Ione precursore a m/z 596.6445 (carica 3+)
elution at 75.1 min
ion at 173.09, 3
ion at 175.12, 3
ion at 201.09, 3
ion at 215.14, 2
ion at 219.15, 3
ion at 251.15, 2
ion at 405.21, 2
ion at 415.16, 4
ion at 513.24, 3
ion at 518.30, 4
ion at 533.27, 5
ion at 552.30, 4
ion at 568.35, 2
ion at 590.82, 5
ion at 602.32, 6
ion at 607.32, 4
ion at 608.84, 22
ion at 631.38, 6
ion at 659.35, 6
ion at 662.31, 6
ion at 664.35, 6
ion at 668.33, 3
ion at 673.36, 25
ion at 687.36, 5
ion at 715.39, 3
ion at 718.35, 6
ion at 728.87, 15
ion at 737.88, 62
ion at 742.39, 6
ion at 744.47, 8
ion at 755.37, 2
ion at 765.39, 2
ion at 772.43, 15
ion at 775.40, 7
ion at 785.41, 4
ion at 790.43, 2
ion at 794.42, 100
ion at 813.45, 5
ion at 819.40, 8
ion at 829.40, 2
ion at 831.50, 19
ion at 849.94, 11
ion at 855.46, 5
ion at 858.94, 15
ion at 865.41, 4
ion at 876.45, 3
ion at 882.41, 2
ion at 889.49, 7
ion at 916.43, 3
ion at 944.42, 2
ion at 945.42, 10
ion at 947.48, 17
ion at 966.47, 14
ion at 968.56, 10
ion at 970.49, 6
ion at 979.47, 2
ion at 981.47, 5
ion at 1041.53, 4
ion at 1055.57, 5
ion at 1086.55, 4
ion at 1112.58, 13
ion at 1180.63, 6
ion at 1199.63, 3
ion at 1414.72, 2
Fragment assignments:
175.12	y1
405.21	y3
533.27	y4
662.31	y5
775.40	y6
876.45	y7
947.48	y8
552.30	y9++
608.84	y10++
673.36	y11++
737.88	y12++
794.42	y13++
858.94	y14++
201.09	b2
1086.55	y9-NH3
1199.63	y10-NH3
664.35	y11-H2O++
728.87	y12-H2O++
785.41	y13-H2O++
849.94	y14-H2O++
173.09	a2
215.14	int. TL
Peptide: AEIEELRATLEQTER
Chance of being right: 99%
PTMs: none
Calculated monoisotopic mass: 1786.9061 Da
Precursor mass error: +3.1 ppm
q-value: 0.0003

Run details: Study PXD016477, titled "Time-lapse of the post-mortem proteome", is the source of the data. The sample originates from Mus musculus. This study follows the proteome of the mouse mandible (dentary) through post-mortem time to see which cellular pathways persist or change after death. Dentaries from adult male mice kept at 21 °C after death were collected at 1, 3, 6, 24, 96, 168 and 720 h post-mortem, with three or four dentaries per time point, and compared by label-free spectral counting. Dentaries cleaned, crushed, HCl-demineralised; pellet resuspended in ammonium bicarbonate/DTT/urea, trypsin digested; nano-LC C18 120 min gradient on Q Exactive, DDA top-10, label-free spectral counting. The sample: strain: CBB6F1; material: mandible (dentary); genotype: wild type; treatment: post-mortem at 21 °C; time: 24 h post-mortem. Digestion of the proteins employed trypsin. Measurements were performed with Q Exactive as the instrument.